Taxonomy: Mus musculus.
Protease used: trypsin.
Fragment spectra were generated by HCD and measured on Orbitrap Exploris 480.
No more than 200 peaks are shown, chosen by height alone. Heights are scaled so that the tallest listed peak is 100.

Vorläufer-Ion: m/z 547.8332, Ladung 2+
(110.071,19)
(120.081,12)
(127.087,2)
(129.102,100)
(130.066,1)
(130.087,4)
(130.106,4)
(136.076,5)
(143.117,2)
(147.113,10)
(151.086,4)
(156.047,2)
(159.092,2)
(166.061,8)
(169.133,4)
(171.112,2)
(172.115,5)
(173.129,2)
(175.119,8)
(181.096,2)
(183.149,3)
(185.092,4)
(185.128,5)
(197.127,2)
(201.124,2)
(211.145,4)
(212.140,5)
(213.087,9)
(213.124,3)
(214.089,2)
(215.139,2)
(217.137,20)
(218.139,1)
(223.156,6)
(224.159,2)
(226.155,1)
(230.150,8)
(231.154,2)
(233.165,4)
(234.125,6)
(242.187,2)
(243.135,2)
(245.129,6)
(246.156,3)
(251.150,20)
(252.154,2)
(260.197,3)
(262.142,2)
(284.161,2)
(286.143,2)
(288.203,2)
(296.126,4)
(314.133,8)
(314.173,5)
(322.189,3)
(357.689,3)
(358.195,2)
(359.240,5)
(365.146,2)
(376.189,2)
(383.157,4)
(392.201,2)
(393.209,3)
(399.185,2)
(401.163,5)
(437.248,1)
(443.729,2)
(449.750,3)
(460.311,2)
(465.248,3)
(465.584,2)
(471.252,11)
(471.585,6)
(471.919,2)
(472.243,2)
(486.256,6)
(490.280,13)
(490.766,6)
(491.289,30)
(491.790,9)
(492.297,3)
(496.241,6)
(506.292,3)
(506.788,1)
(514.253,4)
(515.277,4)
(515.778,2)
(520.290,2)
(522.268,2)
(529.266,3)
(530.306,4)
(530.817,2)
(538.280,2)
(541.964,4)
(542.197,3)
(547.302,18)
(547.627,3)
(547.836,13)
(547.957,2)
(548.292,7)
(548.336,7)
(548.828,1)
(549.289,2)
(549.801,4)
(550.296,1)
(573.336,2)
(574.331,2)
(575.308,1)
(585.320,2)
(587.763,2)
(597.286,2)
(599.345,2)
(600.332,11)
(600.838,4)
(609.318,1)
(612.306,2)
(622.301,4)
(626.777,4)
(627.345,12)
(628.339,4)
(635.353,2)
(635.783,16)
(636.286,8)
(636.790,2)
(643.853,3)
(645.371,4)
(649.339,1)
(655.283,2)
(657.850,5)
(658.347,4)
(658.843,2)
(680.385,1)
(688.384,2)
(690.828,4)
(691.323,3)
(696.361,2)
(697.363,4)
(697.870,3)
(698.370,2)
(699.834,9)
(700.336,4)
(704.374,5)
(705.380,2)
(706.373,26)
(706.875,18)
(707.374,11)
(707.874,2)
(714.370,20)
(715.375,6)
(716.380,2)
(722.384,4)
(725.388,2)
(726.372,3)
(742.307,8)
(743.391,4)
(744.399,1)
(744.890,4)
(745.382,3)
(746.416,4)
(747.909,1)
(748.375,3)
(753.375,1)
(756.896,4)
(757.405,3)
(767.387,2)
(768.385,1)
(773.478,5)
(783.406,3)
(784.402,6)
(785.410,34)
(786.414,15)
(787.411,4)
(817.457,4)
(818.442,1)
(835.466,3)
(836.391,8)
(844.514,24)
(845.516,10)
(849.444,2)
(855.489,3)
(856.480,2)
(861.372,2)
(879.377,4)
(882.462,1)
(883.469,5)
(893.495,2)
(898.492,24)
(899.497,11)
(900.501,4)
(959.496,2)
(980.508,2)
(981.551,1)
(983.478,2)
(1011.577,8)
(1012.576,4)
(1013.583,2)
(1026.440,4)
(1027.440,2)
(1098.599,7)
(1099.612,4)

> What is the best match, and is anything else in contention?
1. LHAEAISLLK, secure

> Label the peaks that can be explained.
{"129.102": "y1-18", "491.289": "y9^2", "844.514": "y8", "251.150": "b2", "110.071": "imm(H)", "547.836": "parent^2", "147.113": "y1", "845.516": "y8 isotope", "491.790": "y9^2 isotope", "548.336": "parent^2 isotope", "223.156": "a2", "704.374": "b7-18", "773.478": "y7", "130.106": "y1-18 isotope", "722.384": "b7", "817.457": "b8-18", "130.087": "y1-17", "260.197": "y2", "835.466": "b8", "322.189": "b3", "242.187": "y2-18", "635.353": "b6", "460.311": "y4", "522.268": "b5", "252.154": "b2 isotope", "224.159": "a2 isotope", "705.380": "b7-18 isotope"}
Likely co-fragmented peptide: KTPDTSLLASHMLAR, charge 3, m/z 547.63; its peaks: y1 175.119, b2 230.150, y2 246.156, y3 359.240, y4 490.280, y6 714.370, b7 743.391, y7 785.410, b8 856.480, y8 898.492, y9 1011.577